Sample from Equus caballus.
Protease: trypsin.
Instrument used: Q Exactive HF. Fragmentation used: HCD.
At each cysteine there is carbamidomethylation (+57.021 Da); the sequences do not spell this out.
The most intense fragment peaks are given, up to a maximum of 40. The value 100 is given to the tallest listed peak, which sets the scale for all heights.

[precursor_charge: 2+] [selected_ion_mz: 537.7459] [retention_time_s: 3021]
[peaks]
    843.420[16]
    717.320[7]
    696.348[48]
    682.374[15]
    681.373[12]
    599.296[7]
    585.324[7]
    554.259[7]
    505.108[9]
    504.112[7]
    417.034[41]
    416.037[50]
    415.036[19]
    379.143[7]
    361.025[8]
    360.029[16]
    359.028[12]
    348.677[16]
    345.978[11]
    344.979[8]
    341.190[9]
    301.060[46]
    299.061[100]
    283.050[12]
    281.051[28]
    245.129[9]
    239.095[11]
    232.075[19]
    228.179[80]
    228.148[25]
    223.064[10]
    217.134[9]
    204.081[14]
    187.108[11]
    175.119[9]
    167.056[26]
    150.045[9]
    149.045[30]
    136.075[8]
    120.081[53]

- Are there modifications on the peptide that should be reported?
  None to report.

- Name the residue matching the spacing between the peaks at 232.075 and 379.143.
  gap=147.068; residue=phenylalanine (F); residue mass=147.068

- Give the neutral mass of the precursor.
  1073.477 Da, which is the difference m/z − 1.00728 multiplied by 2.

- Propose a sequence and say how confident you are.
  CAFPFNYR (confidence 99%)

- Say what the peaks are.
  immonium F (120.081), y5 (696.348), b2 (232.075), y5^2 (348.677), y6 (843.420), a2 (204.081), y1 (175.119), immonium Y (136.075), b3 (379.143), y4 (599.296)

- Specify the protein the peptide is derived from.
  Fibronectin type-II domain-containing protein (A0A3Q2I719), residues 53 to 60.

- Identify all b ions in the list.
  b2 and b3.

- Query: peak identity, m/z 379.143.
  The identity of the m/z 379.143 peak is b3: the first 3 residues (CAF), charge 1+.

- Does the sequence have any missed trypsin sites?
  There are none.